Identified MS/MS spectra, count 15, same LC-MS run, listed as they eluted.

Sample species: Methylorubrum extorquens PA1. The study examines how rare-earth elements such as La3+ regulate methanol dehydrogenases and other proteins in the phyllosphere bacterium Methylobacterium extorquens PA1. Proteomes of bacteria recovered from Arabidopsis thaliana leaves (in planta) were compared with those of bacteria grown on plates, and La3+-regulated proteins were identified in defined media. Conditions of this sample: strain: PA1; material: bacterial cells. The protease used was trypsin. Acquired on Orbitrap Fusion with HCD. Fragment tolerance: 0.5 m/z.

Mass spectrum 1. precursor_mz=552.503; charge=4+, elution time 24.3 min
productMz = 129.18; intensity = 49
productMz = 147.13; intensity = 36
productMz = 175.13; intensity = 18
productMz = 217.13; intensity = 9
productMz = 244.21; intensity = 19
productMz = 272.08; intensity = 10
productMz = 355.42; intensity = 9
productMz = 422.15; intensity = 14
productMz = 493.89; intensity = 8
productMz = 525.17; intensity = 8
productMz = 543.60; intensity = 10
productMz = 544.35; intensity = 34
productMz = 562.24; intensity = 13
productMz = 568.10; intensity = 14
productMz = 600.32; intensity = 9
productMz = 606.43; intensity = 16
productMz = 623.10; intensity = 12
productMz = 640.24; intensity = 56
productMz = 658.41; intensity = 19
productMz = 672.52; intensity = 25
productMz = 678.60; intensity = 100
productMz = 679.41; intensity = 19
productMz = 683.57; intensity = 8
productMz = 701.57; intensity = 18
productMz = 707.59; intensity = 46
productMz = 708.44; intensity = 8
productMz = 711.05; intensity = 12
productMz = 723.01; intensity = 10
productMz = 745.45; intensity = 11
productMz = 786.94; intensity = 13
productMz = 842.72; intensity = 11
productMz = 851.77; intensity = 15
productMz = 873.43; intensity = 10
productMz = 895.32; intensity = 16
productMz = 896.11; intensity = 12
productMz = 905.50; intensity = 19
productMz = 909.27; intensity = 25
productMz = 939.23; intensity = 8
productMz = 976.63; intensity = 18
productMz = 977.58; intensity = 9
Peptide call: SSDTDEEKAEEIQESREPK - 99%
PTMs: none
Chemical formula: C88H143N25O41
Calculated mass: 2205.9873 Da
From protein: Photosystem reaction center subunit H (BK022_23265, A0A1S1P1D8)
What each peak is: y(1)-H2O 129.18, y(1) 147.13, b(2) 175.13, y(2) 244.21, b(3)-H2O 272.08, y(8)++ 493.89, y(13)+++ 525.17, y(14)+++ 568.10, y(15)+++ or b(16)-H2O+++ 606.43, y(10)++ 623.10, y(16)+++ 640.24, y(11)++ 658.41, y(17)+++ 678.60, y(18)+++ 707.59, y(6) 745.45, y(13)++ 786.94, y(14)++ 851.77, y(7) 873.43, y(15)++ or b(16)-H2O++ 909.27

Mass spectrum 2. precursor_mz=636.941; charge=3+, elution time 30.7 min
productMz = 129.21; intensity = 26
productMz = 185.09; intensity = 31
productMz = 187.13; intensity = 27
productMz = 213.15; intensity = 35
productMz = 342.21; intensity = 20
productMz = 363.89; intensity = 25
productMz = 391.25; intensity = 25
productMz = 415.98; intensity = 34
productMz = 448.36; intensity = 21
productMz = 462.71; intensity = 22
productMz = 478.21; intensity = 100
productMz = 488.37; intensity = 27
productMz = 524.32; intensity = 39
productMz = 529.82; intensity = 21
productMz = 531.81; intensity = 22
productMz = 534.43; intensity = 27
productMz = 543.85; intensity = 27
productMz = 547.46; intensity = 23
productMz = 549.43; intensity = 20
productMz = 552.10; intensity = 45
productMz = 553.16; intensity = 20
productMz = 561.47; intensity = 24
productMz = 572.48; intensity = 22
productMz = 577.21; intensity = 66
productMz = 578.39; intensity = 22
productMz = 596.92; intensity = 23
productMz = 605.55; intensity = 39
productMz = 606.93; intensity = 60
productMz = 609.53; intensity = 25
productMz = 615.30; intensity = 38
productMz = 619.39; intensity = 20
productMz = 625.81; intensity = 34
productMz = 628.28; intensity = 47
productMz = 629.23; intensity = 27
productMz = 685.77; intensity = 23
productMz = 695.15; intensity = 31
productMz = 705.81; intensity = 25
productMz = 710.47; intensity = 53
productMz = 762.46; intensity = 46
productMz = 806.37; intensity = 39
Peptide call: MMTGQEQPDEGQVSSER - 99%
PTMs: none
Chemical formula: C74H121N23O32S2
Calculated mass: 1907.7989 Da
What each peak is: y(3) 391.25, y(4) 478.21, b(5) 549.43, y(10)++ 552.10, y(5) 577.21, y(5) iso1 578.39, y(7) 762.46, b(7) 806.37

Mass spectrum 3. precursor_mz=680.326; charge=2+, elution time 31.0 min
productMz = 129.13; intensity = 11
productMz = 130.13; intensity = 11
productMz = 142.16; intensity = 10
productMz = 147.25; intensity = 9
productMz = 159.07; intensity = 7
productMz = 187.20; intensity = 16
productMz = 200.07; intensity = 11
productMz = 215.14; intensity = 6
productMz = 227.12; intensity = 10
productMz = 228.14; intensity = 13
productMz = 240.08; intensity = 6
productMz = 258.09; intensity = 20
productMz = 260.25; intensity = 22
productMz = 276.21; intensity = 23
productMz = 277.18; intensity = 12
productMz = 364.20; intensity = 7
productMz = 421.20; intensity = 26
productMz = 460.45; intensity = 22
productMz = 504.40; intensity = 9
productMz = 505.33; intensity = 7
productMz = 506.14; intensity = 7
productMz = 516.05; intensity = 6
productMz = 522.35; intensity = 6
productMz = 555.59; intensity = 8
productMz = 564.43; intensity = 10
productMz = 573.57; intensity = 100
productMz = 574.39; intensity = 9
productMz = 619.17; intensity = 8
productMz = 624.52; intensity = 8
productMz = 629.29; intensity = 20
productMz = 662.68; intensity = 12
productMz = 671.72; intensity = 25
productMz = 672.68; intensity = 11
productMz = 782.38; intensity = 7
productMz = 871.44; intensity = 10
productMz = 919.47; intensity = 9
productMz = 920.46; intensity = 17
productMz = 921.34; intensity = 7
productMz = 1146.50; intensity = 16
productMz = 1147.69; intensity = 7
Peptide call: LTPEHYDLDEK - 99%
PTMs: none
Chemical formula: C60H90N14O22
Calculated mass: 1358.6354 Da
From protein: Protein translocase subunit SecA (secA, B7KUB4)
What each peak is: y(1)-H2O 129.13, y(1) 147.25, a(2) 187.20, b(2) 215.14, y(2)-H2O 258.09, y(2) 276.21, y(7)++ 460.45, y(4) 504.40, y(8)-H2O++ 516.05, y(9)-H2O++ 564.43, y(9)++ 573.57, y(5) 619.17, y(6) 782.38, y(7) 919.47

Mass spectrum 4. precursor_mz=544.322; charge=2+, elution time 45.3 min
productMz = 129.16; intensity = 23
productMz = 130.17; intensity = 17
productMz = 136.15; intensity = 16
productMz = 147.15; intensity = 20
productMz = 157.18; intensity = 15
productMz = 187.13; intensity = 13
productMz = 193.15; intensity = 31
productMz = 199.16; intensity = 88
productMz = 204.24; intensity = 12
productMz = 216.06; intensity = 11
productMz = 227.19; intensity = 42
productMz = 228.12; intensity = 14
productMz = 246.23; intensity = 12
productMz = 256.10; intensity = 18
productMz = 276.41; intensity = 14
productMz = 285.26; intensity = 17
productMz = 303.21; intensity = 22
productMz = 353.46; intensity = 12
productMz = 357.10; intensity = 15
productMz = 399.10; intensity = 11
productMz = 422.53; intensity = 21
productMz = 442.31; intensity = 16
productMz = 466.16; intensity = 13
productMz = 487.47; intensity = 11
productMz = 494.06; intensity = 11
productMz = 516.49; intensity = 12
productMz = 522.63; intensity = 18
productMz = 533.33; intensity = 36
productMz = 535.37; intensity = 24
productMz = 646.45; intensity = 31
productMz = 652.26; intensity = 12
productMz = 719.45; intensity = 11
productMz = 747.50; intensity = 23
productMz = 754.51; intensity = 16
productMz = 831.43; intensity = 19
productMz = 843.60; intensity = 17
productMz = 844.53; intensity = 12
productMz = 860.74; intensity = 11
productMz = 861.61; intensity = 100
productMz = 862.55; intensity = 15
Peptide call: LLNTITGEVK - 99%
PTMs: none
Chemical formula: C48H86N12O16
Calculated mass: 1086.6285 Da
From protein: Methyl-accepting chemotaxis protein (KEC54_15885, A0A2N9AQD0)
What each peak is: y(1)-H2O 129.16, y(1) 147.15, a(2) 199.16, b(2) 227.19, y(2) 246.23, b(4) 442.31, y(5) 533.33, prec-H2O++ 535.37, y(6) 646.45, y(7) 747.50, y(8) 861.61, y(8) iso1 862.55

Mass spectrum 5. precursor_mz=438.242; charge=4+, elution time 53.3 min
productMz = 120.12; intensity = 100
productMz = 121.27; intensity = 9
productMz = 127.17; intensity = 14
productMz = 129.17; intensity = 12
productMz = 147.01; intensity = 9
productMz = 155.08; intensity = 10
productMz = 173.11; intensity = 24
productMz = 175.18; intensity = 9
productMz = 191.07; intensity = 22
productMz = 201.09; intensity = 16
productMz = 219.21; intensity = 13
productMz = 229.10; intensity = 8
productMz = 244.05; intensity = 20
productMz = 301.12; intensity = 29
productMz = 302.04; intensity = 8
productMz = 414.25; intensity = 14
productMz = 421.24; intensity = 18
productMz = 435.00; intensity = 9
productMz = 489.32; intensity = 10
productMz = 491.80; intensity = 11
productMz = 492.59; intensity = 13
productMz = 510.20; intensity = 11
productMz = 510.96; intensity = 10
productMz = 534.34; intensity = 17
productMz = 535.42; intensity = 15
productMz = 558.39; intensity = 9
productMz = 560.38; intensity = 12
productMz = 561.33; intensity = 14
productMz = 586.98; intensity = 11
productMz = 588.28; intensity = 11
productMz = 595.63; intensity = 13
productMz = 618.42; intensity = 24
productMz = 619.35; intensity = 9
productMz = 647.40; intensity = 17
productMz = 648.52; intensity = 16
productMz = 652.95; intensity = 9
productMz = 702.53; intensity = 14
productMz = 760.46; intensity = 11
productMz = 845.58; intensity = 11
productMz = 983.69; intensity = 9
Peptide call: FAEVLAHHNIGFIGPK - 99%
PTMs: none
Chemical formula: C83H124N22O20
Calculated mass: 1748.9362 Da
From protein: Biotin carboxylase (accC, A0A1S1P342)
What each peak is: Imm-F 120.12, y(1)-H2O 129.17, y(1) 147.01, a(2) 191.07, b(2)-H2O 201.09, b(2) 219.21, y(2) 244.05, y(3) 301.12, y(4) 414.25, y(9)++ 491.80, b(9)++ 510.20, b(5) or y(10)++ 560.38, y(5) 561.33, y(6) 618.42, y(6) iso1 619.35, y(8) 845.58

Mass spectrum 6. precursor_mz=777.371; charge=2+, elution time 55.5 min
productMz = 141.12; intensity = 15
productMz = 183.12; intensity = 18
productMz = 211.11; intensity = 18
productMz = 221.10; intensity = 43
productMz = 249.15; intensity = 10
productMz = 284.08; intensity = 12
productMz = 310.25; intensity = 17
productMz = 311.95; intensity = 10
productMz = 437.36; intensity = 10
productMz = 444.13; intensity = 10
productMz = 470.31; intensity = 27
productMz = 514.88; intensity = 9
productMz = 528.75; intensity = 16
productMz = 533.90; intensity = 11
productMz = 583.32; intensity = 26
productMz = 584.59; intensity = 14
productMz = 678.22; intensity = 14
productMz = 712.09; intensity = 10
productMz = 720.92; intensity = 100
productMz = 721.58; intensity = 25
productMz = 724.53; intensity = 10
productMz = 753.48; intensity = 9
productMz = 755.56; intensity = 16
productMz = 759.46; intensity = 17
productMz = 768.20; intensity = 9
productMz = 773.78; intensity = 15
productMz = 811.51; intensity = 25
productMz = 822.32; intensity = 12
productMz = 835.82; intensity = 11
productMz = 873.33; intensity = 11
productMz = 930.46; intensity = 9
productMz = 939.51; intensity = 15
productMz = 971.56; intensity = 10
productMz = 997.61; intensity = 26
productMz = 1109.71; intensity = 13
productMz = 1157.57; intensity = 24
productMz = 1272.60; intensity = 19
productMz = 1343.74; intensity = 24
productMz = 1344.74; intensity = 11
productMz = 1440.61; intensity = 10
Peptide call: IPADC[Carbamidomethyl]SVEVIC[Carbamidomethyl]YK - 99%
PTMs: carbamidomethylation on C5 and carbamidomethylation on C11
Chemical formula: C67H108N16O22S2
Calculated mass: 1552.7266 Da
What each peak is: a(2) 183.12, b(2) 211.11, y(2) 310.25, y(3) 470.31, y(4) 583.32, y(12)-H2O++ 712.09, y(12)++ 720.92, y(6) 811.51, b(9) 971.56, y(8) 997.61, y(9) 1157.57, y(10) 1272.60, y(11) 1343.74, y(11) iso1 1344.74, y(12) 1440.61

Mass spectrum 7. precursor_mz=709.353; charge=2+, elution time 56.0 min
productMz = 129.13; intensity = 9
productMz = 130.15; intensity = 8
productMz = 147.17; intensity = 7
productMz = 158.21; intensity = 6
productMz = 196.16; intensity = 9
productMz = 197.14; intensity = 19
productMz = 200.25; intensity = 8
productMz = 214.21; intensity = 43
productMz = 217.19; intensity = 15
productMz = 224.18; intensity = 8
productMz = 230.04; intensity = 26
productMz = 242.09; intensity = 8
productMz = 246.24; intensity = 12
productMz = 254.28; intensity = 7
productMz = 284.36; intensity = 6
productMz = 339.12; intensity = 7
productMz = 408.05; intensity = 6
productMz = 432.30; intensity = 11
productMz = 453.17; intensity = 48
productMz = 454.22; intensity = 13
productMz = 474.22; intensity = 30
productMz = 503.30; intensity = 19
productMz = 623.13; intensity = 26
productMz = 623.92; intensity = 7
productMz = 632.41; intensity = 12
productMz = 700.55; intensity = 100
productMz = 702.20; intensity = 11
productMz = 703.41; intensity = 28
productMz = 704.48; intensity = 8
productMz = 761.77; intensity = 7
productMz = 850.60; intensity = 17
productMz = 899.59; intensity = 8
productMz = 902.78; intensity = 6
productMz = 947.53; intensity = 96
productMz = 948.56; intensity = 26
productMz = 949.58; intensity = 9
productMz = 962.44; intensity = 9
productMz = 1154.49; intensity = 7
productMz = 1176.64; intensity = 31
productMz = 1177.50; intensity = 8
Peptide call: QLGGDPFAEAGEVK - 99%
PTMs: none
Chemical formula: C62H96N16O22
Calculated mass: 1416.6885 Da
From protein: 30S ribosomal protein S1 (rpsA, A0A1S1P200)
What each peak is: y(1)-H2O 129.13, y(1) 147.17, a(2) 214.21, b(2)-H2O 224.18, b(2) 242.09, y(2) 246.24, b(4)-NH3 339.12, y(4) 432.30, b(5)-H2O 453.17, y(9)++ 474.22, y(5) 503.30, y(6) 632.41, prec-H2O++ 700.55, y(7) 703.41, y(7) iso1 704.48, y(8) 850.60, y(9) 947.53, y(9) iso1 948.56, b(12)-H2O 1154.49, y(12) 1176.64, y(12) iso1 1177.50

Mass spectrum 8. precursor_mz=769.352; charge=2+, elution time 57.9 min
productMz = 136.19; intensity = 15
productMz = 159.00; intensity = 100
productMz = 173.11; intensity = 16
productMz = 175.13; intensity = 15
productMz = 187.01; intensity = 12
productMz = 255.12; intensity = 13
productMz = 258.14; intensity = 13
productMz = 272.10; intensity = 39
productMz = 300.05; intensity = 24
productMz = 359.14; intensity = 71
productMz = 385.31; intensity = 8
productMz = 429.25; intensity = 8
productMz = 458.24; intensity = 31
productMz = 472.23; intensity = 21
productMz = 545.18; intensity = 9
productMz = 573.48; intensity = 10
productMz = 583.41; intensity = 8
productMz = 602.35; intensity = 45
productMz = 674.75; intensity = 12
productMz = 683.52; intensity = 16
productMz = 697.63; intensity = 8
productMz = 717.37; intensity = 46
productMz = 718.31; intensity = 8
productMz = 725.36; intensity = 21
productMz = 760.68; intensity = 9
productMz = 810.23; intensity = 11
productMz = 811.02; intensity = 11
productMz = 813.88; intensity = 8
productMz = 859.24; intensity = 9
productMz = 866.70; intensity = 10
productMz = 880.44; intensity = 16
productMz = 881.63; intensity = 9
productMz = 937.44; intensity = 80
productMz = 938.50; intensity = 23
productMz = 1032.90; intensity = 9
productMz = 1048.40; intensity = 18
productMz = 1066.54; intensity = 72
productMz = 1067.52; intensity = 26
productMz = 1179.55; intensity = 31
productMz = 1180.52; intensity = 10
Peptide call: TAWLEGYDGSPADR - 99%
PTMs: none
Chemical formula: C67H96N18O24
Calculated mass: 1536.6845 Da
What each peak is: Imm-Y 136.19, Imm-W 159.00, b(2) 173.11, y(1) 175.13, b(3) or y(7)++ 359.14, y(4) 458.24, b(4) 472.23, y(5) 545.18, b(5)-H2O 583.41, y(6) 602.35, y(12)++ 683.52, y(7) 717.37, y(7) iso1 718.31, prec-H2O++ 760.68, y(8) 880.44, y(8) iso1 881.63, y(9) 937.44, y(9) iso1 938.50, y(10)-H2O 1048.40, y(10) 1066.54, y(10) iso1 1067.52, y(11) 1179.55, y(11) iso1 1180.52

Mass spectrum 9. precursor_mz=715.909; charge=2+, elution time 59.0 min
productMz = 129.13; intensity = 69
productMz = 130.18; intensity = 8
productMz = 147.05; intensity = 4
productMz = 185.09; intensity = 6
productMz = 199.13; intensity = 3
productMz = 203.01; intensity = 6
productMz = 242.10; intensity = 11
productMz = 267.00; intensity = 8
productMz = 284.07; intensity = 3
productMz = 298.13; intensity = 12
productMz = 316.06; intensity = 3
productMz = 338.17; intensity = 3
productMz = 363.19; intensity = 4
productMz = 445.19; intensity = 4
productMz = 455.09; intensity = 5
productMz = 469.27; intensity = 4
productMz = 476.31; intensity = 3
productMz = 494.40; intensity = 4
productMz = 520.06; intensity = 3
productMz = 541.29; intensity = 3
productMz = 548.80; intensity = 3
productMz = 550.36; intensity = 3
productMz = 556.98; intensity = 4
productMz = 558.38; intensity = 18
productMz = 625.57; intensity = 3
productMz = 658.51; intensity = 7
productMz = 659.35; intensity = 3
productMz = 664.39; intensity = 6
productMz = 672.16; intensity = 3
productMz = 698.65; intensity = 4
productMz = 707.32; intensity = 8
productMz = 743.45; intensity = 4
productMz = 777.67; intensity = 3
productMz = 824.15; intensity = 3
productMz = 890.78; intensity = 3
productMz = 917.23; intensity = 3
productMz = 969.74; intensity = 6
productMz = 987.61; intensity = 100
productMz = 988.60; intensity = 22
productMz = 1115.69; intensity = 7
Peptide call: DSLKPILSTLSEK - 99%
PTMs: none
Chemical formula: C63H111N15O22
Calculated mass: 1429.8028 Da
From protein: Phosphoglycerate kinase (pgk, A9W5A7)
What each peak is: y(1)-H2O 129.13, y(1) 147.05, b(2)-H2O 185.09, b(2) 203.01, b(3)-H2O 298.13, b(3) 316.06, y(3) 363.19, y(4) 476.31, y(9)++ 494.40, b(5) 541.29, y(10)++ 558.38, y(12)++ 658.51, y(6) 664.39, y(9) 987.61, y(9) iso1 988.60, y(10) 1115.69

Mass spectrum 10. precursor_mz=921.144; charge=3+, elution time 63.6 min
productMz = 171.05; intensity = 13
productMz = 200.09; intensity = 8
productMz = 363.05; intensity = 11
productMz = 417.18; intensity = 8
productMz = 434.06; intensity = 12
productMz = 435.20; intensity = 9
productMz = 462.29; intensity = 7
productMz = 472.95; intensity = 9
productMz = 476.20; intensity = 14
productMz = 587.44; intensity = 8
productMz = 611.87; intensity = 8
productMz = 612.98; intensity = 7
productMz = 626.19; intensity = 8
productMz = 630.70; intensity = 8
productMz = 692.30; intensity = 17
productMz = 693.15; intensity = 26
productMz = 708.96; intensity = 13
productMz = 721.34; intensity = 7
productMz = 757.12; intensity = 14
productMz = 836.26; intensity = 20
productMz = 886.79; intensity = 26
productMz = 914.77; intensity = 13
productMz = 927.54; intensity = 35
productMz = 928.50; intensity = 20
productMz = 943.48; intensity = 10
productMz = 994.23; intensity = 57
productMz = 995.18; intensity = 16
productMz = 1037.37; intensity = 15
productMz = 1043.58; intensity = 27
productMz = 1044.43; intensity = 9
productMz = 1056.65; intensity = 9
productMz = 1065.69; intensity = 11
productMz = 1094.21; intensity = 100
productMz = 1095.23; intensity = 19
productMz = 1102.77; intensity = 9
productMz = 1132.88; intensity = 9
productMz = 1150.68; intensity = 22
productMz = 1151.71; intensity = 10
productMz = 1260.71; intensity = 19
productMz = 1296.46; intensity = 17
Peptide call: VAAGYLTVTNTGTEPDRLTGGAIEAAGR - 90%
PTMs: none
Chemical formula: C117H193N35O42
Calculated mass: 2760.4042 Da
What each peak is: b(2) 171.05, b(5) 462.29, y(14)++ 692.30, y(15)++ 757.12, y(17)++ 836.26, y(18)++ 886.79, y(19)++ 943.48, y(20)++ 994.23, y(21)++ 1043.58, y(22)++ 1094.21, y(23)++ 1150.68, y(25)++ 1260.71, y(26)++ 1296.46

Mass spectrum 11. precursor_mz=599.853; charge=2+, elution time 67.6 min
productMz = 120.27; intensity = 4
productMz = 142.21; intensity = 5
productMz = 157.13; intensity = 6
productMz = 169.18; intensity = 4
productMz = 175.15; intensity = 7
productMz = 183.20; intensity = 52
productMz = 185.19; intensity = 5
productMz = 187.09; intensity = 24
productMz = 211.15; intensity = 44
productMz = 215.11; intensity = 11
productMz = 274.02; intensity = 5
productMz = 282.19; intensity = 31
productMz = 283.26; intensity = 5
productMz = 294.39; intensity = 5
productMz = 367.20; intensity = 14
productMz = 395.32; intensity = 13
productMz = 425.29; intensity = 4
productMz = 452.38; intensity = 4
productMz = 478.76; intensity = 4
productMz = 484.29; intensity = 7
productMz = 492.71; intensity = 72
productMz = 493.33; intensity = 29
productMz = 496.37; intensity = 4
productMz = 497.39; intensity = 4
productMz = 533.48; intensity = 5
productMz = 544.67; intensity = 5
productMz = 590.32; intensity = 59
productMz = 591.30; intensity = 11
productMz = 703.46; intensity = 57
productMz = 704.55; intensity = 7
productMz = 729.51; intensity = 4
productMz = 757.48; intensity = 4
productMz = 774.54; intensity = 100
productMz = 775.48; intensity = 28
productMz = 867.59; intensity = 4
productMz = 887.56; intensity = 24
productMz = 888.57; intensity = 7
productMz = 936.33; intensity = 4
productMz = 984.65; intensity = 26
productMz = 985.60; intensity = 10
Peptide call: LTPLAIGQMVR - 99%
PTMs: none
Chemical formula: C53H95N15O14S
Calculated mass: 1197.6904 Da
From protein: Adenylosuccinate synthase (BK022_06355, A0A1S1PBH2)
What each peak is: y(1)-H2O 157.13, y(1) 175.15, a(2) 187.09, b(2) 215.11, b(4) 425.29, y(9)++ 492.71, b(5) 496.37, y(4) 533.48, y(5) 590.32, y(5) iso1 591.30, y(6) 703.46, y(6) iso1 704.55, y(7)-NH3 757.48, y(7) 774.54, y(7) iso1 775.48, y(8) 887.56, y(8) iso1 888.57, y(9) 984.65, y(9) iso1 985.60

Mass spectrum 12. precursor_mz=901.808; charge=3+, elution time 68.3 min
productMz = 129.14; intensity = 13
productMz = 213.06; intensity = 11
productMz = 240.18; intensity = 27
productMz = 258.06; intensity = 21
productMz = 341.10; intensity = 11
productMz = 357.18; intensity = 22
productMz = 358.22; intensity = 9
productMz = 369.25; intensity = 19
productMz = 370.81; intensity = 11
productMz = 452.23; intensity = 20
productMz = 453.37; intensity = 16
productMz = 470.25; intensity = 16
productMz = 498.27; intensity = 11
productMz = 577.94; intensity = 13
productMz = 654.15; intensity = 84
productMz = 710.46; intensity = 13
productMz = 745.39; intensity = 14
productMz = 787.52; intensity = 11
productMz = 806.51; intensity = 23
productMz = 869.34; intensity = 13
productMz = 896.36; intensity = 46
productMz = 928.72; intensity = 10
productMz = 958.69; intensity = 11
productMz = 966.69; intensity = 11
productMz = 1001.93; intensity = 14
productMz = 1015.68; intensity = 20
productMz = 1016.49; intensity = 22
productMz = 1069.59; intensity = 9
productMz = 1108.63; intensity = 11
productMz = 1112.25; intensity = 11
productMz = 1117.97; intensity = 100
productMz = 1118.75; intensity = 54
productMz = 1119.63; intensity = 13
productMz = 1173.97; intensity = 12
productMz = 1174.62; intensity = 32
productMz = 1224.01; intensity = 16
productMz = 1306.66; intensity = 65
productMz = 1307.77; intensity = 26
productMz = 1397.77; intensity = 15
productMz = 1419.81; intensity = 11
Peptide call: EKVLPLGDDVAFIPGHGPTGTLGQER - 90%
PTMs: none
Chemical formula: C120H191N33O38
Calculated mass: 2702.4028 Da
What each peak is: b(2)-H2O 240.18, b(2) 258.06, b(3) 357.18, b(7)++ 369.25, b(4)-H2O 452.23, b(4) 470.25, y(13)++ 654.15, y(14)++ 710.46, y(22)+++ 745.39, y(17)++ 869.34, y(10) 1015.68, y(22)++ 1117.97, y(23)++ 1173.97, y(24)++ 1224.01, y(13) 1306.66, y(13) iso1 1307.77, b(13) 1397.77, y(14) 1419.81

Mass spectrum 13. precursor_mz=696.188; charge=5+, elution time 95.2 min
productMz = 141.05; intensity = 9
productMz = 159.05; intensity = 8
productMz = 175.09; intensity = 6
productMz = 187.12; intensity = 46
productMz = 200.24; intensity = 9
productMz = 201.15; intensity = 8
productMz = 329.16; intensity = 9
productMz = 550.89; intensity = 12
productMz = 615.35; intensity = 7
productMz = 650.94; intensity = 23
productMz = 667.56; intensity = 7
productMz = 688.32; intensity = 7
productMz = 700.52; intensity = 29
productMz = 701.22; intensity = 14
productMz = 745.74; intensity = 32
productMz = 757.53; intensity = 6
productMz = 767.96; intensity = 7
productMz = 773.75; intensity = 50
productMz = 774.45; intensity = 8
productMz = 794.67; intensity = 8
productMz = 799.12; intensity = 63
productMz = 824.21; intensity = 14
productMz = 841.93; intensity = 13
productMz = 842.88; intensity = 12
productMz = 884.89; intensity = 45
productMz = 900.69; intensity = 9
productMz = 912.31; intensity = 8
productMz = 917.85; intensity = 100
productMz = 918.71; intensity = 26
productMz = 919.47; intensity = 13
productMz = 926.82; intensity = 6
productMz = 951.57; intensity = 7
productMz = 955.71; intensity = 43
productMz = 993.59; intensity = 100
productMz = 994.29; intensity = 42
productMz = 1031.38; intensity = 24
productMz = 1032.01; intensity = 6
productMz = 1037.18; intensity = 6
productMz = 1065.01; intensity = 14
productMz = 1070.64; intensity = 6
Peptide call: ADVTINIVEVRKPEIDATLVAESIAQQLERR - 99%
PTMs: none
Chemical formula: C150H258N44O50
Calculated mass: 3475.8998 Da
From protein: Small ribosomal subunit protein uS3 (rpsC, A0A1S1P4Z3)
What each peak is: a(2) 159.05, y(1) 175.09, b(2) 187.12, y(9)++ 550.89, y(10)++ 615.35, y(11)++ 650.94, y(12)++ 700.52, y(22)+++ 841.93, y(23)+++ 884.89, y(7) or y(16)++ 900.69, y(24)+++ 917.85, b(9) 955.71, y(26)+++ 993.59, y(28)+++ 1065.01

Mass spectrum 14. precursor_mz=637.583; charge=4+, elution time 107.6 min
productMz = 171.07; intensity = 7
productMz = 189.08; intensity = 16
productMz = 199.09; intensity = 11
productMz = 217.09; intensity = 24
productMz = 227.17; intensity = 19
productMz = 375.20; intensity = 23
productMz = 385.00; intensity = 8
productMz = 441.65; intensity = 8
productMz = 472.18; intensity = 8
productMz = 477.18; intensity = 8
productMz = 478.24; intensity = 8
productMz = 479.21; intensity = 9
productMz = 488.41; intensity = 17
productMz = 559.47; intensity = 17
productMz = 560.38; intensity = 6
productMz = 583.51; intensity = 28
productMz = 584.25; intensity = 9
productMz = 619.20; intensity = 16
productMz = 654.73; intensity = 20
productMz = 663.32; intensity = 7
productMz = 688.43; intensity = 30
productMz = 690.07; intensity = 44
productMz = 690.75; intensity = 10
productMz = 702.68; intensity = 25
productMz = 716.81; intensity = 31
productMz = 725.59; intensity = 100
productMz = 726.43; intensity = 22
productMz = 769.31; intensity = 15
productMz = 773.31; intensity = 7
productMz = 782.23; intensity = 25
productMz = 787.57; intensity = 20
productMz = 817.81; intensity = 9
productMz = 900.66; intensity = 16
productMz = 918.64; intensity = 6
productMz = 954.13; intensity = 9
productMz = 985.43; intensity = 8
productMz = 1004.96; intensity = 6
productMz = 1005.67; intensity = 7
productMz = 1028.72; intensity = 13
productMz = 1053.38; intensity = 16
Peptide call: SEPEPTASDAIAAAAHQIVEALSLR - 99%
PTMs: none
Chemical formula: C109H179N31O39
Calculated mass: 2546.2976 Da
From protein: Pyruvate kinase (pyk, A0A1S1P7P5)
What each peak is: a(2) 189.08, b(2)-H2O 199.09, b(2) 217.09, y(3) 375.20, y(4) 488.41, y(5) 559.47, y(5) iso1 560.38, y(10)++ 583.51, y(11)++ 619.20, y(12)++ 654.73, y(6) 688.43, y(13)++ 690.07, y(21)+++ 702.68, y(14)++ 725.59, y(15)++ 782.23, y(7) 787.57, y(16)++ 817.81, y(8) 900.66, y(18)++ 918.64, y(19)++ 954.13, b(10) 985.43, y(20)++ 1004.96, y(9) 1028.72, y(21)++ 1053.38

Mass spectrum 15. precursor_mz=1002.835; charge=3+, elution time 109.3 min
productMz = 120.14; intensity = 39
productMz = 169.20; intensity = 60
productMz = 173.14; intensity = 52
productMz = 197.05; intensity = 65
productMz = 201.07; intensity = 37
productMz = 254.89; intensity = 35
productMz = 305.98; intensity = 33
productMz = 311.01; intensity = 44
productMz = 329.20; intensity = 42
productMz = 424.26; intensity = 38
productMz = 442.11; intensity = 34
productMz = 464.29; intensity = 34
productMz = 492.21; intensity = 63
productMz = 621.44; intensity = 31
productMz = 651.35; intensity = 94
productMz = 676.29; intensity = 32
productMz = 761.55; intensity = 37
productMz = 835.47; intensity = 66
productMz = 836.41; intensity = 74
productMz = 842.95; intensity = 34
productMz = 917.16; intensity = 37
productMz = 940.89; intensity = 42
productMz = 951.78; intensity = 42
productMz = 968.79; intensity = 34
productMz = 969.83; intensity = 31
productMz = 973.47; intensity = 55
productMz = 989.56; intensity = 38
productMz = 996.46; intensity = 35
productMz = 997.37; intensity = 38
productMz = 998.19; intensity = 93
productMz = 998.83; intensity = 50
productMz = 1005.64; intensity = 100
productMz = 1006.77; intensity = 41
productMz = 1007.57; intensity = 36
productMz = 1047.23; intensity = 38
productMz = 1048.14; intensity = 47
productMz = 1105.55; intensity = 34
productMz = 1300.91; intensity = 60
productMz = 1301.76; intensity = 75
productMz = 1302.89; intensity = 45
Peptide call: SLAGIEGANSTEFGATAEPVVGLLTEWMR - 90%
PTMs: none
Chemical formula: C132H208N34O44S
Calculated mass: 3005.4804 Da
From protein: CTP synthase (pyrG, B7KUU9)
What each peak is: Imm-F 120.14, a(2) 173.14, b(2) 201.07, y(2) 305.98, b(4) 329.20, y(3) 492.21, y(4) 621.44, y(6) 835.47, y(8) 1005.64, y(8) iso1 1006.77, y(11) 1300.91